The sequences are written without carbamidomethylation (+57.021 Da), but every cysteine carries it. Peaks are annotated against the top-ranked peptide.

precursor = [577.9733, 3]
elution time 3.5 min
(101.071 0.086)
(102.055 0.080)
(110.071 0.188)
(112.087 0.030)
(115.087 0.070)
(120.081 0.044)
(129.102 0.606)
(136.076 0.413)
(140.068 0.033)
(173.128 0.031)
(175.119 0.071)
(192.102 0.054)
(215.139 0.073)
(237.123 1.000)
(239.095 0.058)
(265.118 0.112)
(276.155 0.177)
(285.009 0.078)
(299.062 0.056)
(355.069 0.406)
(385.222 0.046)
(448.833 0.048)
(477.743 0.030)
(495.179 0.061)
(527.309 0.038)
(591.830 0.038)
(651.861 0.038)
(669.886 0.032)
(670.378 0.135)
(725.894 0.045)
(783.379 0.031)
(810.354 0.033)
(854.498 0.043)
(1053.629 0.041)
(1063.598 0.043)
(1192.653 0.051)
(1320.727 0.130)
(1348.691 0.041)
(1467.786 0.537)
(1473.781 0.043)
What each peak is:
* 102.06 = Imm-E
* 112.09 = Imm-R-NH3
* 120.08 = Imm-F
* 136.08 = Imm-Y
* 237.12 = a2
* 265.12 = b2
* 276.16 = y2
* 527.31 = y8²⁺
* 591.83 = y9²⁺
* 669.89 = y11²⁺
* 725.89 = y12-NH3²⁺
* 854.50 = y6
* 1053.63 = y8
* 1320.73 = y11-H2O
* 1467.79 = y12
Sequence: TYEGVEAKRFFKKE
Estimated probability: 0.90
Modifications: none
Formula: C80H122N20O23
Mass error: -0.6 ppm
Taxon: Mus musculus
Neutral mass: 1730.898 Da
Residues whose order the peaks leave open: T1-Y2, G4-V5, A7-K8, R9-K12, K13-E14

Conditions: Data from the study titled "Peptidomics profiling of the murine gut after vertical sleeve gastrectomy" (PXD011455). Sample source (organism): Mus musculus. The study asks whether raised plasma GLP-1 and PYY after bariatric surgery come from changes in gut hormone production. Peptides were profiled in stomach, intestinal regions and pancreas of mice after vertical sleeve gastrectomy or sham surgery. Recorded for this sample: extract: 80% acetonitrile supernatant, HLB solid phase extraction, reduced and alkylated peptides. The peptides under study were measured in the absence of a protease digestion step. Acquisition instrument: Q Exactive.